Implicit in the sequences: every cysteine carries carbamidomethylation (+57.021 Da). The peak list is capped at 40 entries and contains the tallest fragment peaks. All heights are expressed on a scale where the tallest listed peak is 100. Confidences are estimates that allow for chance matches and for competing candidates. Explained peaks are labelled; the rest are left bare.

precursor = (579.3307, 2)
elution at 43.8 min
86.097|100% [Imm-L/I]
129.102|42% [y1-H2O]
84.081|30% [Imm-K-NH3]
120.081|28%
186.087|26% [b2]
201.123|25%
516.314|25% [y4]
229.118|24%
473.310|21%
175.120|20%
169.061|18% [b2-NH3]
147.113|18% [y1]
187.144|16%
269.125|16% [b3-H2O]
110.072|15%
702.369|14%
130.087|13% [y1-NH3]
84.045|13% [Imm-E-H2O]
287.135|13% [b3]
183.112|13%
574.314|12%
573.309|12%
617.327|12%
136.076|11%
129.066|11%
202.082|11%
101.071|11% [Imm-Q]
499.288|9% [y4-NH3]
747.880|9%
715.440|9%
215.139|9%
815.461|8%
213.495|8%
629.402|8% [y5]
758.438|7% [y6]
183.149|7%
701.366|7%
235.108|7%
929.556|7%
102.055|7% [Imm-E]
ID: GQTIELPTK[Carbamyl]K - fairly confident, 85%
Modifications: carbamylation on K9
Theoretical neutral mass: 1156.6452 Da
Precursor mass error: +1.4 ppm
Bond coverage: 6 of 9
Protein match: Uncharacterized protein (DPMN_118122, A0A9D4JN80)
Protein's organism: Dreissena polymorpha
Neutral mass: 1156.647 Da

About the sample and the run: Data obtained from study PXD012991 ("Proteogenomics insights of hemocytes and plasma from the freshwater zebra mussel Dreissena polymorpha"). Source organism: Dreissena polymorpha. Enzymatic digestion was performed using trypsin. The instrument in this experiment was Q Exactive.